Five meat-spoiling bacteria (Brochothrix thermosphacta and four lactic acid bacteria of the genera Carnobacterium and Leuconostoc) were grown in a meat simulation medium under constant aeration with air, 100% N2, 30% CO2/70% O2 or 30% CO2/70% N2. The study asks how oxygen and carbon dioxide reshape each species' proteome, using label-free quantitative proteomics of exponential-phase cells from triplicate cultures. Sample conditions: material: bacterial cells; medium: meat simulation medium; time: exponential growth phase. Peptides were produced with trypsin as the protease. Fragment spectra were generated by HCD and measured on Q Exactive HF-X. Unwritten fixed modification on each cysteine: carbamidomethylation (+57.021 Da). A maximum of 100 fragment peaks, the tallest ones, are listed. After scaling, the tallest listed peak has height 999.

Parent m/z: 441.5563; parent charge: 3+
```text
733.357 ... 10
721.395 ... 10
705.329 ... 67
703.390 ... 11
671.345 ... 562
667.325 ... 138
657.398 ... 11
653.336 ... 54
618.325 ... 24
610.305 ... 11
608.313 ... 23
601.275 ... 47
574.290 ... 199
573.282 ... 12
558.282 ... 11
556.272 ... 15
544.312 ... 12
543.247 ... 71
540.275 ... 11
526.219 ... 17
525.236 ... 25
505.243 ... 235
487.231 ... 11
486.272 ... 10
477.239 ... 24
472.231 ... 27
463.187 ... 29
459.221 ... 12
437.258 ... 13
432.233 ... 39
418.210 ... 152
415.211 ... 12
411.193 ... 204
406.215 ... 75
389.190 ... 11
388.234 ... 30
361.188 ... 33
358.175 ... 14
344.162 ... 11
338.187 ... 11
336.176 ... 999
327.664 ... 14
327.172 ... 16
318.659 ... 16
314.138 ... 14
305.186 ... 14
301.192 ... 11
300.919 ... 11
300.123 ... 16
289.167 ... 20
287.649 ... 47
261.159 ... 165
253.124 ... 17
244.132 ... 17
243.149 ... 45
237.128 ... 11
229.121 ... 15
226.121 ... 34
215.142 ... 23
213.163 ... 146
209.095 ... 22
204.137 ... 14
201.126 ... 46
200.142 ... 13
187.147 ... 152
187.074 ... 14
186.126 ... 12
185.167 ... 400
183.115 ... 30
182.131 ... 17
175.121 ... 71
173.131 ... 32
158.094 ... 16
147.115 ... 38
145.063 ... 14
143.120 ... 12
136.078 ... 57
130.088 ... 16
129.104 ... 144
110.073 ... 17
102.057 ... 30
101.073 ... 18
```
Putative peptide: NKYPSDLSGGER
ID confidence: very strong, 99%
Lower-ranked matches: -
PTMs: none
Elemental formula: C55H87N17O21
Monoisotopic mass: 1321.6262 Da
Mass error: +15.7 ppm
Matched intensity: 18%
Cleavages seen: 8 of 11
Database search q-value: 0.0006
Neutral mass: 1321.647 Da
Identified fragments:
* 102.057 = imm. E
* 136.078 = imm. Y
* 158.094 = y1-NH3
* 175.121 = y1
* 226.121 = b2-NH3
* 243.149 = b2
* 253.124 = y5++
* 344.162 = y3-NH3
* 358.175 = y7-H2O++
* 361.188 = y3
* 389.190 = b3-NH3
* 406.215 = b3
* 418.210 = y4
* 459.221 = y9++
* 487.231 = y5-H2O
* 505.243 = y5
* 618.325 = y6
* 705.329 = b6
* 733.357 = y7